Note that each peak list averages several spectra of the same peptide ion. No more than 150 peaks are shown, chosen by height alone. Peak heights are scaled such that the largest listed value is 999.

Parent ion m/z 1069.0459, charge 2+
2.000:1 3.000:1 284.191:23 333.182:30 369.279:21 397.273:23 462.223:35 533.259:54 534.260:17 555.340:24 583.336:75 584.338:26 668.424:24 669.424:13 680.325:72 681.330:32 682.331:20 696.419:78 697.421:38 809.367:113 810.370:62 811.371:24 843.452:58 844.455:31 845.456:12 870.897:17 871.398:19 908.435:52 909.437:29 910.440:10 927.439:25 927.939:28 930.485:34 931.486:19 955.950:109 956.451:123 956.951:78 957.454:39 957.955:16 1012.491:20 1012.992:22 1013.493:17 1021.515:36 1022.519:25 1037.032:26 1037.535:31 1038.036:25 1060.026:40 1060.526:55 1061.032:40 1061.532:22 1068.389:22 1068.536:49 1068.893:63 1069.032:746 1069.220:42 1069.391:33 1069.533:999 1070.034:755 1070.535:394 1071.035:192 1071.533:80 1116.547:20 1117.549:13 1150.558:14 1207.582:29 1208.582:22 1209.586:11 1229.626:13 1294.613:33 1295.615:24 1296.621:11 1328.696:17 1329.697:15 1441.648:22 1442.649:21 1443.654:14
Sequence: IIGLGEIM(ox)SGELVEFAEGTR
Conf.: 0.99
Elemental formula: C93H153N23O32S
Theoretical neutral mass: 2136.0773 Da
Peak assignments: {"333.182": "y3", "462.223": "y4", "533.259": "y5", "680.325": "y6", "809.367": "y7", "908.435": "y8", "1021.515": "y9", "1150.558": "y10", "1207.582": "y11", "1294.613": "y12", "1441.648": "y13", "870.897": "y16++", "927.439": "y17++", "955.950": "y18++", "1012.491": "y19++", "284.191": "b3", "397.273": "b4", "583.336": "b6", "696.419": "b7", "843.452": "b8", "930.485": "b9", "1116.547": "b11", "1229.626": "b12", "1328.696": "b13", "369.279": "a4", "555.340": "a6", "668.424": "a7", "1037.032": "precursor-CH4SO++", "1060.026": "precursor-H2O++", "1069.032": "precursor++", "534.260": "y5 iso1", "584.338": "b6 iso1", "669.424": "a7 iso1", "681.330": "y6 iso1", "682.331": "y6 iso2", "697.421": "b7 iso1", "810.370": "y7 iso1", "811.371": "y7 iso2", "844.455": "b8 iso1", "845.456": "b8 iso2", "871.398": "y16++ iso1", "909.437": "y8 iso1", "910.440": "y8 iso2", "927.939": "y17++ iso1", "931.486": "b9 iso1", "956.451": "y18++ iso1", "956.951": "y18++ iso2", "957.454": "y18++ iso3", "1012.992": "y19++ iso1", "1013.493": "y19++ iso2", "1022.519": "y9 iso1", "1037.535": "precursor-CH4SO++ iso1", "1038.036": "precursor-CH4SO++ iso2", "1060.526": "precursor-H2O++ iso1", "1061.032": "precursor-H2O++ iso2", "1061.532": "precursor-H2O++ iso3", "1069.533": "precursor++ iso1", "1070.034": "precursor++ iso2", "1070.535": "precursor++ iso3", "1117.549": "b11 iso1", "1208.582": "y11 iso1", "1209.586": "y11 iso2", "1295.615": "y12 iso1", "1296.621": "y12 iso2", "1329.697": "b13 iso1", "1442.649": "y13 iso1", "1443.654": "y13 iso2"}

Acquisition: The material is from Zea mays. Fragmentation mode: CID.